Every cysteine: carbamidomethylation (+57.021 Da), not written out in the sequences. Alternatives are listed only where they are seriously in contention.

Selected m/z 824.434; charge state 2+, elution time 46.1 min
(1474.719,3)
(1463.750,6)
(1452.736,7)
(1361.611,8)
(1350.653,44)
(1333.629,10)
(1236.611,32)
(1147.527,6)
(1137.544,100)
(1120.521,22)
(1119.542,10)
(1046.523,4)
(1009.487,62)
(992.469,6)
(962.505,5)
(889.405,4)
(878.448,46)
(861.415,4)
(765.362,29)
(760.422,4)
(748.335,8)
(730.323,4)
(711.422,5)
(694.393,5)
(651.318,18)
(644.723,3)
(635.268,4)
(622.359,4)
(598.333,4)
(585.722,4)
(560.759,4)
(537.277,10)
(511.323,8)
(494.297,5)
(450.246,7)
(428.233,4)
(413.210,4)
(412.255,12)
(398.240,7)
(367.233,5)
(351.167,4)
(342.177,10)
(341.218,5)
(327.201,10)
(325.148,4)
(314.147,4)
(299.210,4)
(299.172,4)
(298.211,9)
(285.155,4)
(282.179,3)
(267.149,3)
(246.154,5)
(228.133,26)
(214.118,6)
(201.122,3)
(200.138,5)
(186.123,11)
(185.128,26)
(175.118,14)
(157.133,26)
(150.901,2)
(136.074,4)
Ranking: {"ALINVQMLNNSGFAR": "high, 99%"}
Modifications: none
Elemental formula: C71H118N22O21S
Bond coverage: 12 of 14
Protein: Synchronized import protein 1 (SYO1, Q07395)
Residues whose order the peaks leave open: A1-L2, G12-F13
Peak assignments: 157.133 a2+; 175.118 y1+; 185.128 b2+; 186.123 NV-CO internal; 200.138 IN-CO internal; 214.118 NV internal; 228.133 IN internal; 246.154 y2+; 298.211 b3+; 327.201 INV internal; 341.218 LIN internal; 342.177 NVQ internal; 412.255 b4+; 450.246 y4+; 494.297 b5-NH3+; 511.323 b5+; 537.277 y5+; 560.759 y10-NH3++; 622.359 b6-NH3+; 651.318 y6+; 748.335 y7-NH3+; 765.362 y7+; 861.415 y8-NH3+; 878.448 y8+; 992.469 y9-NH3+; 1009.487 y9+; 1119.542 y10-H2O+; 1120.521 y10-NH3+; 1137.544 y10+; 1236.611 y11+; 1333.629 y12-NH3+; 1350.653 y12+; 1463.750 y13+

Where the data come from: The sample under study is from Saccharomyces cerevisiae. Sample conditions: method: Orbitrap Fusion Lumos, C-terminal FLAG tag dataset. The sample was digested using trypsin.